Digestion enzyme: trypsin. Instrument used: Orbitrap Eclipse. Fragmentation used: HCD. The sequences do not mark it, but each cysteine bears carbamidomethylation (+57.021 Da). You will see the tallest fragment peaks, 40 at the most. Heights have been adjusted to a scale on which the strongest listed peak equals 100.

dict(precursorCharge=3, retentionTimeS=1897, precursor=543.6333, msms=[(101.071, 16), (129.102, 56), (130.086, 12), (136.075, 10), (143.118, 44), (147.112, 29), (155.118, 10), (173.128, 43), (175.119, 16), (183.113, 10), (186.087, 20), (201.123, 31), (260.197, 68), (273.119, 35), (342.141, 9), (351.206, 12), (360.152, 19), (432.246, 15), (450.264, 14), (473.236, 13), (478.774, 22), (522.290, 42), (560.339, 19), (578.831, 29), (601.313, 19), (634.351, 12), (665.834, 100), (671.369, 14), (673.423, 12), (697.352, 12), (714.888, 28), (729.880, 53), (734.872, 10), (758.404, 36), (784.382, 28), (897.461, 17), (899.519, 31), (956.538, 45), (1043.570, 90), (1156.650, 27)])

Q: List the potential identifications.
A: LSSGQISGPEIKGDLK 99%

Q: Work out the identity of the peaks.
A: 1043.570 -> y10 | 260.197 -> y2 | 129.102 -> y1-H2O | 956.538 -> y9 | 173.128 -> a2 | 522.290 -> y10^2 | 758.404 -> y15^2 | 273.119 -> int. SGQ | 899.519 -> y8 | 201.123 -> b2 | 147.112 -> y1 | 578.831 -> y11^2 | 714.888 -> y14^2 | 1156.650 -> y11 | 478.774 -> y9^2 | 186.087 -> int. GQ | 560.339 -> y5 | 360.152 -> int. SSGQ | 101.071 -> immonium Q | 432.246 -> y4 | 671.369 -> y13^2 | 450.264 -> y8^2 | 473.236 -> b5 | 130.086 -> y1-NH3 | 673.423 -> y6 | 634.351 -> y12-NH3^2 | 183.113 -> b2-H2O

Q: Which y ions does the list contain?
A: y1, y2, y4, y5, y6, y8, y9, y10, y11, y13, y14 and y15.

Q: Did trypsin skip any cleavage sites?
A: The sequence shows 1: after K12.